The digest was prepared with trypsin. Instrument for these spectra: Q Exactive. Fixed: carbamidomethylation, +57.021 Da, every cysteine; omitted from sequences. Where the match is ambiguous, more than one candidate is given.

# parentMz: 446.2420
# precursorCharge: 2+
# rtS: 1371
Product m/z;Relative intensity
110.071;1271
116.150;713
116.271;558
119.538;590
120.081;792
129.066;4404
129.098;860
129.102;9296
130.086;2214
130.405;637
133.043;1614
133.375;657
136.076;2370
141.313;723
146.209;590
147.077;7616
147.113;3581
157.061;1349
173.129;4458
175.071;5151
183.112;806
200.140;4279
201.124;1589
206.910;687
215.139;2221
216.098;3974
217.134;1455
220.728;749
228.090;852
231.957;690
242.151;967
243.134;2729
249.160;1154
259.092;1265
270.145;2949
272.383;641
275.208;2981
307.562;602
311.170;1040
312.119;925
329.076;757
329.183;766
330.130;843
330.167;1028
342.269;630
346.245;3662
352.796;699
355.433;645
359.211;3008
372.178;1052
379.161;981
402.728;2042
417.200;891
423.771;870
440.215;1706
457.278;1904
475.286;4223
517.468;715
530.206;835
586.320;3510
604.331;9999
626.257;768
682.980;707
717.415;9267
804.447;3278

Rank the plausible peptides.
SSLEEAKK 0.99

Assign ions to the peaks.
y5 604.331, y1-H2O 129.102, y6 717.415, a2 147.077, b2 175.071, int(SL-CO) 173.129, int(AK) 200.140, y4 475.286, y3 346.245, y1 147.113, y5-H2O 586.320, y7 804.447, y6(2+) 359.211, y2 275.208, b3-H2O 270.145, int(LE) 243.134, int(LE-CO) 215.139, y1-NH3 130.086, y7(2+) 402.728, y4-H2O 457.278, int(SL) 201.124, b2-H2O 157.061, int(EE) 259.092, int(LEE) 372.178, int(EAK-H2O) 311.170, int(SLE) 330.167, int(EEA-H2O) 312.119, b4 417.200, int(EEA) 330.130, int(SL-H2O) 183.112, int(EAK) 329.183